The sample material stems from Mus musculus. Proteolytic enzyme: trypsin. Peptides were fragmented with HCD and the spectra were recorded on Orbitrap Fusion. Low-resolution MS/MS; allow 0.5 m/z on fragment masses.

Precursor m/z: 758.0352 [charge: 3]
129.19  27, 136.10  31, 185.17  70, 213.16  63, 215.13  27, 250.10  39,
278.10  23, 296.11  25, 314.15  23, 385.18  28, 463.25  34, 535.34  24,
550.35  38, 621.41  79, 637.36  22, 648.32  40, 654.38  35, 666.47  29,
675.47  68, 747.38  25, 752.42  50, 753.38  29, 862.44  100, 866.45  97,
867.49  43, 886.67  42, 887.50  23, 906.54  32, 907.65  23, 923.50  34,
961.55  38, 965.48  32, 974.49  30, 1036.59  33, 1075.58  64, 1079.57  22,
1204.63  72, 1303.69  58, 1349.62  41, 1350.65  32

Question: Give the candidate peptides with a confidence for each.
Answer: NYGGVYVGLPSEAVNMASSQTK (99%)

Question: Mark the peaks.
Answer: 129.19 y1-H2O, 136.10 immonium Y, 250.10 a2, 278.10 b2, 463.25 y4, 550.35 y5, 621.41 y6, 637.36 b6-NH3, 654.38 b6 or b13 2+, 666.47 y13-H2O 2+, 675.47 y13 2+, 752.42 y7, 866.45 y8, 867.49 y8 13C, 923.50 b9, 965.48 y9, 1036.59 y10, 1079.57 y21 2+, 1349.62 y13, 1350.65 y13 13C

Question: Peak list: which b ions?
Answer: b2 and b9.

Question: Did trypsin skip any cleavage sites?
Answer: There are none.

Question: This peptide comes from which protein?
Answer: Overexpressed in colon carcinoma 1 protein homolog (P0C913), residues 37 to 58 (other genes whose proteins hold it: 1).